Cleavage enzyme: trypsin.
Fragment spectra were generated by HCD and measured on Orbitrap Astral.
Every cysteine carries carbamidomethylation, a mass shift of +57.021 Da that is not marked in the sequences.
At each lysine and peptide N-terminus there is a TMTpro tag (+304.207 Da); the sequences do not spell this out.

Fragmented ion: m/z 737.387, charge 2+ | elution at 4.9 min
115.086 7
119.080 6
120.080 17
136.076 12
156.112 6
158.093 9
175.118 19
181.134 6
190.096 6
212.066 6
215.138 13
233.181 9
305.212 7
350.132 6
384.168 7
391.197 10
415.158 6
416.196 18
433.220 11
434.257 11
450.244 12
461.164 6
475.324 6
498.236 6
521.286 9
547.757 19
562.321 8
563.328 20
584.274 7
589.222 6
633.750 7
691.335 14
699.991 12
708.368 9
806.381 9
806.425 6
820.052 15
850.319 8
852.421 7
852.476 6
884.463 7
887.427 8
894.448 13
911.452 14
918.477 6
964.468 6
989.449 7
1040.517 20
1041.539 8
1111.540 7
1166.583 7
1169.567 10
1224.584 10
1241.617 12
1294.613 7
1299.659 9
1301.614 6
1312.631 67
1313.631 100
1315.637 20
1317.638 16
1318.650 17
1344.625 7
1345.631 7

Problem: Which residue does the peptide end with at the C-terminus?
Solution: Arginine [R].

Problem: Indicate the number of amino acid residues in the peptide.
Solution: Its length is 9 residues.

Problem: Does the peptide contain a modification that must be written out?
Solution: Nope.

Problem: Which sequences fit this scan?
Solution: EQGYELQFR (almost certain)

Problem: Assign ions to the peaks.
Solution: immonium F = 120.080, immonium Y = 136.076, y1-17 = 158.093, y1 = 175.118, tag ion = 305.212, GYE internal = 350.132, y3-17 = 433.220, b1 = 434.257, y3 = 450.244, b2 = 562.321, y4 = 563.328, y7-18 = 894.448, b5 = 911.452, y8 = 1040.517, b8 = 1299.659

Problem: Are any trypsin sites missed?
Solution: Count: 0.

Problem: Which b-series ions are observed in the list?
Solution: b1, b2, b5 and b8.

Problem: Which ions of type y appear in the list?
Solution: y1, y3, y4 and y8.